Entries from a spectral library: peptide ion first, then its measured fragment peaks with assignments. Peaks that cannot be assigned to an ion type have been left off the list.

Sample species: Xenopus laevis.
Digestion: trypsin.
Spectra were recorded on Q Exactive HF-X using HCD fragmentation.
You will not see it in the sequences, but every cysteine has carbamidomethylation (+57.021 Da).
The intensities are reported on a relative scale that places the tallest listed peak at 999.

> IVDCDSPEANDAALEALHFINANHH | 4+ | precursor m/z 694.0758
110.072 899 H immonium
156.078 999 y1
185.166 787 a2
186.088 201 int(AN)
199.109 142 int(PE-CO)
213.160 359 b2
227.104 460 int(PE)
230.079 271 int(ND)
275.126 180 y2-H2O
276.066 300 int(DC)
293.137 190 y2
298.141 177 int(PEA)
301.116 346 int(AND)
314.173 169 int(ALE)
391.093 302 int(DCD)
478.125 203 int(DCDS)
495.241 315 y8++
527.212 194 int(PEAND)
587.302 164 y10++
603.243 175 b5
651.822 374 y11++
672.269 184 b6-H2O
690.279 468 b6
705.345 226 y6
708.362 350 y12++
735.374 155 y13-NH3++
743.883 690 y13++
779.402 384 y14++
836.918 227 y15++
852.414 430 y7
893.938 161 y16++
916.372 335 b8
929.458 144 y17++
987.413 218 b9
989.475 431 y8
Conf.: 90%

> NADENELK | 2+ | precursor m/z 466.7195
129.102 931 y1-H2O
130.086 462 y1-NH3
147.113 973 y1
158.092 999 a2
186.088 445 b2
260.197 458 y2
371.227 175 y3-H2O
488.163 265 int(DENE)
614.310 293 y5-H2O
632.327 347 y5
747.354 725 y6
818.388 263 y7
Conf.: 99%

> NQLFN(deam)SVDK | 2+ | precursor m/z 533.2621
101.071 282 Q immonium
120.081 328 F immonium
129.102 613 y1-H2O
147.112 533 y1
226.082 562 b2-NH3
243.108 999 b2
262.139 514 y2
448.239 527 y4
563.266 877 y5
710.334 956 y6
823.419 480 y7
Conf.: 99%